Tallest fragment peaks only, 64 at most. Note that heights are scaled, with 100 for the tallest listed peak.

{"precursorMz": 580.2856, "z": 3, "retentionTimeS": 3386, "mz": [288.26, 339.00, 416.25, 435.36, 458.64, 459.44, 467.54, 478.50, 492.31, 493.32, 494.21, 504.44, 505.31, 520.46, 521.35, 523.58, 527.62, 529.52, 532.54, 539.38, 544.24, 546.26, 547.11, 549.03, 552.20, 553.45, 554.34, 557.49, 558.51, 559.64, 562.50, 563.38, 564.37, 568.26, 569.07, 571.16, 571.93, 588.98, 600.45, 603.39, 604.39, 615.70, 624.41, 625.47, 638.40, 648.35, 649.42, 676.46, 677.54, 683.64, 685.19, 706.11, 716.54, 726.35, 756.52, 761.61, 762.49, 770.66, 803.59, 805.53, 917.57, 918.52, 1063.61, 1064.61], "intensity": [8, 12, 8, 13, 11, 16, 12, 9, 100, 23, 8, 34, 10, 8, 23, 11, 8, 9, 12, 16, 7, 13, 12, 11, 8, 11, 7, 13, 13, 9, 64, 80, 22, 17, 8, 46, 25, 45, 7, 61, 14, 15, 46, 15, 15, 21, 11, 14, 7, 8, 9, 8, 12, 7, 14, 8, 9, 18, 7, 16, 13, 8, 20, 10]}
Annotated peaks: 288.26: y2 +LR; 435.36: y3 +M(ox); 563.38: y5 +AG; 676.46: y6 +I; 339.00: y6(2+); 805.53: y7 +E; 706.11: y13(2+); 770.66: y14(2+) +E; 648.35: b6; 762.49: b7 +N; 1063.61: b10 +TAE; 532.54: b10(2+); 588.98: b11(2+) +I; 726.35: b14(2+) +AGM(ox); 521.35: a5; 492.31: y4 or b4; 546.26: y10(2+) or y5-NH3; 624.41: y12(2+) or b12(2+); 564.37: y5 M+1; 649.42: b6 M+1; 677.54: y6 M+1; 1064.61: b10 M+1
Interpretation: AQEYGVNTAEIAGM(ox)LR 0.99
PTMs: oxidation on M14
Mass error: -0.4 ppm
Cleavages seen: 9 of 15
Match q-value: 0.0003
Precursor neutral mass: 1737.835 Da
Order taken from the database: A1-Q2, Y4-V6, T8-A9, A12-G13, L15-R16

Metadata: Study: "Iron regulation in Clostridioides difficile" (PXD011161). Material from Clostridioides difficile 050-P50-2011 was analysed. Sample conditions: material: cells (cytoplasmic proteome); genotype: wild type; treatment: high iron; dose: 15 µM iron; time: exponential growth phase; medium: Clostridium difficile minimal medium (CDMM). Proteolytic enzyme: trypsin. The instrument in this experiment was LTQ Orbitrap Elite; ions were fragmented by CID. Fragment masses are of low resolution, good to about 0.5 m/z.